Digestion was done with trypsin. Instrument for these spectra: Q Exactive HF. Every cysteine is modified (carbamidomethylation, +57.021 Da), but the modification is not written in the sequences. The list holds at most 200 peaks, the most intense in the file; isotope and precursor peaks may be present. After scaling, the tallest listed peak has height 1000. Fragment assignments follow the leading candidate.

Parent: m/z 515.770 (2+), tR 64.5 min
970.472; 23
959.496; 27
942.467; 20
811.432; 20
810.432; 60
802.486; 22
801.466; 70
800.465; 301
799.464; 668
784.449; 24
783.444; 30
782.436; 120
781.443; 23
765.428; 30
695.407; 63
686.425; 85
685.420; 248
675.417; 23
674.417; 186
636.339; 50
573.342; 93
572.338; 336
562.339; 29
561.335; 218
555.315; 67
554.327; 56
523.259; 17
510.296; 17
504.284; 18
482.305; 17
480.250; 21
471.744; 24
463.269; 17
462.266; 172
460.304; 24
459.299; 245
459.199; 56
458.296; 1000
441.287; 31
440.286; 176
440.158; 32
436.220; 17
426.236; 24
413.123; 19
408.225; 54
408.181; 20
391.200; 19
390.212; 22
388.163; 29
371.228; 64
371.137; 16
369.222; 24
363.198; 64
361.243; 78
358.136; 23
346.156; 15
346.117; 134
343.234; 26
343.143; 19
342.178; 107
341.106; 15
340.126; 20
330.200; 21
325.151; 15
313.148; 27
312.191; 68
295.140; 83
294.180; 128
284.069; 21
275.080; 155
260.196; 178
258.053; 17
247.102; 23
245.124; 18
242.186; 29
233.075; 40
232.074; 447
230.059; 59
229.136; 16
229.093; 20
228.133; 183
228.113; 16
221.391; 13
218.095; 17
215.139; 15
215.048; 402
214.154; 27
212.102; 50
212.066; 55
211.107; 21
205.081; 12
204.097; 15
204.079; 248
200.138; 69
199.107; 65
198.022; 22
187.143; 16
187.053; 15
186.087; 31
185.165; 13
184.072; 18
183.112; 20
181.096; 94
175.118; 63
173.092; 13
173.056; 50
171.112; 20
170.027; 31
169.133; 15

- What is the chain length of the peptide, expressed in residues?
  It contains 9 residues.

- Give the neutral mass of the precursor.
  Take the m/z, subtract 1.00728, multiply what remains by 2, and you get 1029.525 Da.

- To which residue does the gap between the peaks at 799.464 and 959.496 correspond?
  Measured gap 160.032 versus residue mass 160.031: a match to cysteine (C) with carbamidomethylation.

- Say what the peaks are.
  260.196: y2
361.243: y3
458.296: y4
572.338: y5
685.420: y6
799.464: y7
959.496: y8
480.250: y8^2
232.074: b2
346.117: b3
459.199: b4
242.186: y2-18
343.234: y3-18
440.286: y4-18
554.327: y5-18
555.315: y5-17
782.436: y7-17
942.467: y8-17
204.079: a2
171.112: int PT-28
181.096: int PT-18
187.143: int TL-28
199.107: int PT
200.138: int NL-28
212.102: int NP
215.139: int TL
228.133: int NL
275.080: int CN
294.180: int PTL-18
295.140: int NPT-18
312.191: int PTL
313.148: int NPT
342.178: int NLN
388.163: int CNL
426.236: int LNPT
205.081: a2 iso1
229.136: int NL iso1
233.075: b2 iso1
441.287: y4-18 iso1
459.299: y4 iso1
460.304: y4 iso2
573.342: y5 iso1
686.425: y6 iso1
783.444: y7-17 iso1
784.449: y7-17 iso2
800.465: y7 iso1
801.466: y7 iso2

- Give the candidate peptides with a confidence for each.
  ACNLNPTLK (confidence 0.99)

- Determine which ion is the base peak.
  m/z 458.296 represents y4, namely the last 4 residues (PTLK), charge 1+.

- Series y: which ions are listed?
  y2, y3, y4, y5, y6, y7 and y8.

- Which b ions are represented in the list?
  b2, b3 and b4.